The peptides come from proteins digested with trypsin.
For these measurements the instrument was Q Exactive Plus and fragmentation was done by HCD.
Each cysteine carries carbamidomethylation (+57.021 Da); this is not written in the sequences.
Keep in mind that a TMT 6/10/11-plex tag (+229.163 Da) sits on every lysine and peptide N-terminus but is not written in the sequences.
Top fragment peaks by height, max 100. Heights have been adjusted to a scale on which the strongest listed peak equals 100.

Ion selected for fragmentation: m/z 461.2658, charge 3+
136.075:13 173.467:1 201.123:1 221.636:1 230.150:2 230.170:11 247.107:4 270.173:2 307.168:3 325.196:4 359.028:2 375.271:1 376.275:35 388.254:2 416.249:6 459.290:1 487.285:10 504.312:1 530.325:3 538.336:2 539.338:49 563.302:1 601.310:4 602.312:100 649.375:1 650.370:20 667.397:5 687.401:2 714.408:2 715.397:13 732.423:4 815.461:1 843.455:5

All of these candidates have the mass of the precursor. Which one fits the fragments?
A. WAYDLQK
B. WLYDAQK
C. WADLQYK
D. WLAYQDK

C
Matches (b and y ions) = 3 for A, 2 for B, 9 for C and 2 for D.

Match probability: 0.99
Peaks accounted for: immonium Y 136.075, intact tag 230.170, y2^2 270.173, y1 376.275, a1 388.254, b1 416.249, a2 459.290, b2 487.285, y2 539.338, b3 602.312, y3-NH3 650.370, y3 667.397, a4 687.401, b4 715.397, a5 815.461, b5 843.455